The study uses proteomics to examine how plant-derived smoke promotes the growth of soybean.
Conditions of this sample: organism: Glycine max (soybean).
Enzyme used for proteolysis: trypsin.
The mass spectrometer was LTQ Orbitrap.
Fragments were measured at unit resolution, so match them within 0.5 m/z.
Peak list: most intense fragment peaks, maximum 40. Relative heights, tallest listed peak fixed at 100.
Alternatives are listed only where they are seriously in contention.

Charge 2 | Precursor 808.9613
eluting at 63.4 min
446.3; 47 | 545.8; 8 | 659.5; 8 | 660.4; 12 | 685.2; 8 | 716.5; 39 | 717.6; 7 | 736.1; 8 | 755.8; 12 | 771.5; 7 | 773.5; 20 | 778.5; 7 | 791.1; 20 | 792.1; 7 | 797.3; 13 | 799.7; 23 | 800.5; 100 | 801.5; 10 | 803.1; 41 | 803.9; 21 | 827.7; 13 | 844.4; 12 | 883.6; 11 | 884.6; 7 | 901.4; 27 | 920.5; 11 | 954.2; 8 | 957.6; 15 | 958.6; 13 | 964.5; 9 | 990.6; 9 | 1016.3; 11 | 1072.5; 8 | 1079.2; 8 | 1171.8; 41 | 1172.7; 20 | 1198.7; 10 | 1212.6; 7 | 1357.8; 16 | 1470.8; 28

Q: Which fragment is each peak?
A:
- y3, 446.3
- y5, 659.5
- y6, 716.5
- y7, 844.4
- y8, 957.6
- y10, 1198.7
- y12²⁺, 685.2
- b6, 660.4
- b7, 773.5
- b9, 958.6
- b11, 1171.8
- b12, 1357.8
- b13, 1470.8
- b8-H2O, 883.6
- y6 13C, 717.6
- b11 13C, 1172.7

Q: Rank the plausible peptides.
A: FTVAQLIQGNVWLK
Match confidence: 99%

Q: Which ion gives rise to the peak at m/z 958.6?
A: The ion b9 accounts for m/z 958.6: the first 9 residues (FTVAQLIQG), charge 1+.

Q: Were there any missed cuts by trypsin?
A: No missed sites.

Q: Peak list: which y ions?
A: y3, y5, y6, y7, y8, y10 and y12.